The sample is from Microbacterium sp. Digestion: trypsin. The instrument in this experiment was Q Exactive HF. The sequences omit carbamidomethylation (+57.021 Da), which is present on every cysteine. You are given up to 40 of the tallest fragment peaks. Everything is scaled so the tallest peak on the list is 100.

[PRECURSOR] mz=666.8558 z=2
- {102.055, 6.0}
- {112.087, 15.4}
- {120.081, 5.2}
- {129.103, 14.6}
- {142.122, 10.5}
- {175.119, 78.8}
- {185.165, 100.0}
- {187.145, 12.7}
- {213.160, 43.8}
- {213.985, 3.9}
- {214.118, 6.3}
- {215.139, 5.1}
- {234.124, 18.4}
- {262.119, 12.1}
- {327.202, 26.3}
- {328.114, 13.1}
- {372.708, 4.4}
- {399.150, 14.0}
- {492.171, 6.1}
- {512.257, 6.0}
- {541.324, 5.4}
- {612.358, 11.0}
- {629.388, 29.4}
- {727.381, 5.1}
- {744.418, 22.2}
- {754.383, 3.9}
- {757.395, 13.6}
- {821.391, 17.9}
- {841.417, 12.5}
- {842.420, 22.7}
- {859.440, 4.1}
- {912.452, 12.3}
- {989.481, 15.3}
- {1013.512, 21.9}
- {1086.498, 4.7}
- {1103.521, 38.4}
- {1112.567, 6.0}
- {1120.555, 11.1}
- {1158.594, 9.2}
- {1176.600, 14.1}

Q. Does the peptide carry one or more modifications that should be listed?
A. No modification to report.

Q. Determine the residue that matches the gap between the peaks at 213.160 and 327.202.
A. The residue mass of asparagine (N) is 114.043, which matches the gap of 114.042.

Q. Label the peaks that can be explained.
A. y1 +R 175.119; y5 629.388; y6 +D 744.418; y6²⁺ 372.708; y7 +D 859.440; y9 +NF 1120.555; b2 +LV 213.160; b3 +N 327.202; b10 1158.594; y4-NH3 541.324; y5-NH3 612.358; y6-NH3 727.381; y7-H2O 841.417; y7-NH3 842.420; y8-NH3 989.481; y9-NH3 1103.521; a2 185.165; VN internal 214.118; NF-CO internal 234.124; NF internal 262.119; NFDD internal 492.171; Imm-R-NH3 112.087; Imm-F 120.081

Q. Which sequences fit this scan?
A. LVNFDDANLRR, very strong

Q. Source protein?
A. Probable cell division protein WhiA (whiA, A0A2T7WJK1, Microbacterium testaceum), residues 224 to 234; the same sequence is also encoded elsewhere (other genes: 1).